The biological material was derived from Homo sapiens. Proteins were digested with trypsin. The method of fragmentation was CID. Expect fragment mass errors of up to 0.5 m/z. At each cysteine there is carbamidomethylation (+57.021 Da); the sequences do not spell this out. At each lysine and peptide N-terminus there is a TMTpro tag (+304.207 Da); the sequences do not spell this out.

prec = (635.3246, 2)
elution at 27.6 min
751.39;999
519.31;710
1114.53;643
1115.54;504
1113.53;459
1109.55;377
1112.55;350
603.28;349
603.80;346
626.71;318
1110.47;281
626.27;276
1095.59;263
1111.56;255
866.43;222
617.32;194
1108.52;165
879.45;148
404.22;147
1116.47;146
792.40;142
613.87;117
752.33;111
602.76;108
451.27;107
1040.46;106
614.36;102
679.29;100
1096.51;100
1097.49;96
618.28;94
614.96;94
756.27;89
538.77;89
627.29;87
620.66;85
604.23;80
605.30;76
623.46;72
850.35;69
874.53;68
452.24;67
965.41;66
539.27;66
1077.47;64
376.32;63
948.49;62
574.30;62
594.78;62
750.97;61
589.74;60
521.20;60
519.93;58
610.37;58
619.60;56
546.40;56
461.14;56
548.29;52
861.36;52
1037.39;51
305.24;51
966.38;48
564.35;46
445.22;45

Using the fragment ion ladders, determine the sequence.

A neutral mass of 1268.635 Da follows from the precursor at m/z 635.3246 with charge 2+.

We read the b series from the N-terminus, starting from a proton (1.007):
b1 404.22: +403.21 = V with the terminal +304.21
b2 519.31: +115.09 = D
b3 679.29: +159.98 = C(+57.02)
b4 792.40: +113.11 = L/I
b5 879.45: +87.05 = S
b7 1095.59: +216.14 = a gap that could be D + T, or E + S
End of the b ladder to MH+ - H2O: 156.04 = R

Result: VDCLS[216.14 Da]R, incomplete where a mass is shown. Leu and Ile weigh the same, so both are written L.

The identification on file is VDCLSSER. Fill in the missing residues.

216.14 = SE (calculated 216.075)
Peptide mass: 1268.636 Da (calculated).

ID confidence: 99%
Fragment ions: 376.32: a1, 404.22: b1, 461.14: y4-NH3, 519.31: b2, 574.30: y5-NH3, 626.71: precursor-H2O++, 679.29: b3, 751.39: y6, 752.33: y6 isotope, 792.40: b4, 861.36: b5-H2O, 866.43: y7, 879.45: b5, 948.49: b6-H2O, 1077.47: b7-H2O, 1095.59: b7, 1096.51: b7 isotope